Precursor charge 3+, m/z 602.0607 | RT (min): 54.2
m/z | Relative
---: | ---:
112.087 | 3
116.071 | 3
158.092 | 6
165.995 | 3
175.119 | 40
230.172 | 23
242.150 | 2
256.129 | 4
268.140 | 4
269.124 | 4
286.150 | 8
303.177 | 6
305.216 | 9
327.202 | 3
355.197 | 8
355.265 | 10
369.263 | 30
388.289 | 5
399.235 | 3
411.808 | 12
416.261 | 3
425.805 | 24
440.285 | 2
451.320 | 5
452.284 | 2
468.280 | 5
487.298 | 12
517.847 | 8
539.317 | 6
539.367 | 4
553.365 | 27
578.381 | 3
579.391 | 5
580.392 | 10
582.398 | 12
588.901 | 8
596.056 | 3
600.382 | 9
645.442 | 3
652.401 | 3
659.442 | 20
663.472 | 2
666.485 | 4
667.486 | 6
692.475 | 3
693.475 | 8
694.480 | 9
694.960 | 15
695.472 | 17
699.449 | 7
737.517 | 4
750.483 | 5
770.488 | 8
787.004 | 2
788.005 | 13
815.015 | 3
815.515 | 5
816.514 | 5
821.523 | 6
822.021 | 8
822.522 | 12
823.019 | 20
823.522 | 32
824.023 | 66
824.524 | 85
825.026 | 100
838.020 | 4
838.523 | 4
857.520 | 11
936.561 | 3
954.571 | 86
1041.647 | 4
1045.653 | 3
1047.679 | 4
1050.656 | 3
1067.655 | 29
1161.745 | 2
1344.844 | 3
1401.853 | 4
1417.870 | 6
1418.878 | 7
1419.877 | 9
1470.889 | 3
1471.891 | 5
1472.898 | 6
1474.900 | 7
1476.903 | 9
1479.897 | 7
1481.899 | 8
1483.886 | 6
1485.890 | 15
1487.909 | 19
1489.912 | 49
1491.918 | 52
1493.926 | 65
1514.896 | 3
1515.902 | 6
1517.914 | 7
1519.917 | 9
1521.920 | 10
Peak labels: {"y1 +R": 175.119, "y2 +Q": 303.177, "y3 +L": 416.261, "y4 +A": 487.298, "y5 +I": 600.382, "y6 +V": 699.449, "y7 +A": 770.488, "y8 +S": 857.520, "y9 +P": 954.571, "y10 +L": 1067.655, "b1 +[+304.2071]-K[+304.2071]": 737.517, "b1^2": 369.263, "b2^2 +L": 425.805, "b4^2 +PS": 517.847, "b5^2 +A": 553.365, "b7^2 +VI": 659.442, "b8^2 +A": 694.960, "y1-NH3": 158.092, "y2-NH3": 286.150, "y3-NH3": 399.235, "y9-H2O": 936.561, "prec-H2O^3": 596.056, "int. PSA": 256.129, "int. PSAV": 355.197, "int. PSAVI": 468.280, "int. PSAVIA": 539.317, "immonium R-NH3": 112.087, "cleaved tag": 305.216}
ID: [+304.2071]-K[+304.2071]LPSAVIALQR (prob. 99%)
Chemical formula: C70[13C]14H148N18[15N]4O20
Monoisotopic mass: 1803.1591 Da
Intensity explained: 31%
Backbone bonds with an ion: 10 of 10
Protein match: IQ calmodulin-binding motif-containing protein 1 (IQCB1, Q15051)
Protein's organism: Homo sapiens

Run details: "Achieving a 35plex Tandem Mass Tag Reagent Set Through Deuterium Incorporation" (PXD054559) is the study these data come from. Sample source (organism): Homo sapiens. Enzyme used for proteolysis: trypsin. The peptide ions were fragmented by HCD.